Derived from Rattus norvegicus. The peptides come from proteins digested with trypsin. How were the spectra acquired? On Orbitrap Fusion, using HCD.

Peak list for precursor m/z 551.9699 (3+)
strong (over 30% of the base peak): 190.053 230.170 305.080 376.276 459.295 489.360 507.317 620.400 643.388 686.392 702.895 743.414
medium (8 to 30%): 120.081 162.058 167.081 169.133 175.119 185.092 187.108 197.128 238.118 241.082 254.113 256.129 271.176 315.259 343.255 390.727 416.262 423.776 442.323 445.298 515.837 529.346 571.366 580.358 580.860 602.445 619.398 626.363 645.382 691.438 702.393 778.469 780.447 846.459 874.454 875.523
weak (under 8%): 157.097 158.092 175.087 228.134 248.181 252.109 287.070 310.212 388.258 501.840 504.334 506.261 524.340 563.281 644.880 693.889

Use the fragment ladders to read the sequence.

The precursor m/z of 551.9699 at charge 3+ translates to a neutral mass of 1652.888 Da.

y ladder (C-terminus first), start = water + proton (19.018):
y1 175.119: +156.101 = R
y? 416.262: +241.143 = a gap, perhaps L/I + Q
y? 529.346: +113.084 = L/I
y? 643.388: +114.042 = N
y? 780.447: +137.059 = H
Delta mass, final y ion to intact peptide (MH+): 873.45 = unidentified residues

Reading from the N-terminal end, the b series starts at a proton (1.007):
b1 343.255: +342.248 = L/I with the terminal +229.16
b2 442.323: +99.068 = V
b3 571.366: +129.043 = E
b4 686.392: +115.026 = D
b5 743.414: +57.022 = G
b6 874.454: +131.040 = M

So far the sequence reads [TMT6plex]-LVEDGMHNL{241.143}R, with masses in place of the unread parts. Leu and Ile weigh the same, so both are written L.

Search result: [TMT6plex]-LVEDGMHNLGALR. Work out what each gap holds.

GAL accounts for the 241.143 gap (calc. 241.143).
The peptide's calculated mass is 1652.887 Da.

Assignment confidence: high, 99%
Peak identities: 175.119 = y1, 416.262 = y4, 529.346 = y5, 643.388 = y6, 780.447 = y7, 390.727 = y7^2, 343.255 = b1, 442.323 = b2, 571.366 = b3, 686.392 = b4, 743.414 = b5, 874.454 = b6, 506.261 = b7^2, 563.281 = b8^2, 158.092 = y1-17, 271.176 = y2-17, 626.363 = y6-17, 315.259 = a1, 846.459 = a6, 230.170 = whole tag